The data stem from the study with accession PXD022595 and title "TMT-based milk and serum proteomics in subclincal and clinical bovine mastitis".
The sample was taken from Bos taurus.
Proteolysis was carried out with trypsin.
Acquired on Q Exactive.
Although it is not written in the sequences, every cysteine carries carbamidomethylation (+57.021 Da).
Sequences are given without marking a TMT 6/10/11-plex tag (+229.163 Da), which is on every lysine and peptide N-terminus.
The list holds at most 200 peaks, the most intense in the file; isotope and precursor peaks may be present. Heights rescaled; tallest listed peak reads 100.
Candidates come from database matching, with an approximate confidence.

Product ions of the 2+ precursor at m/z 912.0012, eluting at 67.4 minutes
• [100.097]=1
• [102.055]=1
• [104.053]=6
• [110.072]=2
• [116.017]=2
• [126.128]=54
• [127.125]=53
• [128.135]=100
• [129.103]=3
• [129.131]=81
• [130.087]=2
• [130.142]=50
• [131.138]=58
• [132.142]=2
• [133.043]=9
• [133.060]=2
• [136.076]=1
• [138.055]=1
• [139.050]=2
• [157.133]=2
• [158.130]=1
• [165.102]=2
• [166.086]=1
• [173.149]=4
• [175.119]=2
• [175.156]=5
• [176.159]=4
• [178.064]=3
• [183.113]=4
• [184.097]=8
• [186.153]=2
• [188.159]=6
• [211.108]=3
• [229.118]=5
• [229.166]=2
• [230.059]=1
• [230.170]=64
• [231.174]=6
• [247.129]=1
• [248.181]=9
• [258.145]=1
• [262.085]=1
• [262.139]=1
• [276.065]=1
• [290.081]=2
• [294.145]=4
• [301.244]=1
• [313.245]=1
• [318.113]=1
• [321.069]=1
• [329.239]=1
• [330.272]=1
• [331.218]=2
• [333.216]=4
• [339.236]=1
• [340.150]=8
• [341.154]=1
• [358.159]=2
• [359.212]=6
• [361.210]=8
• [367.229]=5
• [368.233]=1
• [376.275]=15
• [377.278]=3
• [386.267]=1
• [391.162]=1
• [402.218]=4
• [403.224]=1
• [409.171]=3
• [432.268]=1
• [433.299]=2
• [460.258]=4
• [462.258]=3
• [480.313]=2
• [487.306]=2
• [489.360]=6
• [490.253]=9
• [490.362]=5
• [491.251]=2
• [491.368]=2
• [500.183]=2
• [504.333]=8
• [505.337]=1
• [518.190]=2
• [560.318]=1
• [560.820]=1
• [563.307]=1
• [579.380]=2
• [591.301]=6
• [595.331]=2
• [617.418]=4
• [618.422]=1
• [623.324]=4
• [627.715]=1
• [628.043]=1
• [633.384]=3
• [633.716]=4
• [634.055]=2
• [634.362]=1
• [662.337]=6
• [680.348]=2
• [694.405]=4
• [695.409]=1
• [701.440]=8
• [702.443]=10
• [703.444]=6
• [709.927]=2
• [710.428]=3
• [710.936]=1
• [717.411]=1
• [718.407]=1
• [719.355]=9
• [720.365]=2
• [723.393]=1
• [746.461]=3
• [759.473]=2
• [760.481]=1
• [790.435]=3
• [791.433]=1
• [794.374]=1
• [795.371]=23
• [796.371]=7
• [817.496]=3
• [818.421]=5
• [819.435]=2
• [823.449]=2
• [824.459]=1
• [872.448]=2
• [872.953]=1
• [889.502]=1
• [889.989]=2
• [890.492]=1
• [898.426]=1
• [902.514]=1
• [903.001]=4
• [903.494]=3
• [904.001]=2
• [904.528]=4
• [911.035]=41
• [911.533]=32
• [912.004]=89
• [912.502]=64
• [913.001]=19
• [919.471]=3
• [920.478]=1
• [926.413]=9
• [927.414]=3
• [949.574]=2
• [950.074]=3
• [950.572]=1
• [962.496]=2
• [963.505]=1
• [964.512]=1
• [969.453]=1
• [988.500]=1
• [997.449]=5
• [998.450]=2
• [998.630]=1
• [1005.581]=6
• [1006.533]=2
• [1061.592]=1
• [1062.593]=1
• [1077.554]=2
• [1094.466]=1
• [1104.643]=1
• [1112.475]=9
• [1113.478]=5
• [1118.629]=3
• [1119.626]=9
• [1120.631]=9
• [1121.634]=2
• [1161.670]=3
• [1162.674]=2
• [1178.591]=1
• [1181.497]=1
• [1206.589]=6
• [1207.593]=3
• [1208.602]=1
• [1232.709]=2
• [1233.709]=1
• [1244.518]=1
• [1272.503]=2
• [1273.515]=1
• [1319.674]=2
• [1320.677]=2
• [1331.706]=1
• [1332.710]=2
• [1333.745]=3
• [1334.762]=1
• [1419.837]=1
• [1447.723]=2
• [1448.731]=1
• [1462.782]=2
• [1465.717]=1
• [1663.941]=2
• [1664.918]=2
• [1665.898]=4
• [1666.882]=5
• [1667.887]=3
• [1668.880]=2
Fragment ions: 102.055 [immonium E], 104.053 [immonium M], 126.128 [reporter ion], 127.125 [reporter ion], 128.135 [reporter ion], 129.131 [reporter ion], 130.142 [reporter ion], 131.138 [reporter ion], 132.142 [reporter ion iso1], 230.170 [whole tag], 231.174 [whole tag iso1], 258.145 [int(GVT)], 333.216 [a1], 361.210 [b1], 376.275 [y1], 377.278 [y1 iso1], 462.258 [a2], 487.306 [y2-NH3], 490.253 [b2], 504.333 [y2], 505.337 [y2 iso1], 563.307 [a3], 591.301 [b3], 617.418 [y3], 618.422 [y3 iso1], 662.337 [b4], 719.355 [b5], 720.365 [b5 iso1], 723.393 [y12-NH3++], 746.461 [y4], 790.435 [a6], 791.433 [a6 iso1], 817.496 [y5], 818.421 [b6], 903.001 [p-H2O++], 904.528 [y6], 912.004 [p++], 912.502 [p++ iso1], 913.001 [p++ iso2], 919.471 [b7], 920.478 [b7 iso1], 988.500 [b8-H2O], 1005.581 [y7], 1077.554 [b9], 1104.643 [y8], 1161.670 [y9], 1162.674 [y9 iso1], 1178.591 [a10], 1206.589 [b10], 1207.593 [b10 iso1], 1208.602 [b10 iso2], 1232.709 [y10], 1233.709 [y10 iso1], 1319.674 [b11], 1320.677 [b11 iso1], 1333.745 [y11], 1447.723 [b12], 1448.731 [b12 iso1], 1462.782 [y12]
Candidates, best first:
- METAGVTSAEIQK (secure, 99%)
Chemical formula: C72[13C]8H137N17[15N]2O26S | Monoisotopic mass: 1821.9912 Da | Protein: Complement component 8, alpha polypeptide (C8A, Q2KIH5) | Protein positions: 365-377 | Taxon: Bos taurus | Observed mass: 1821.988 Da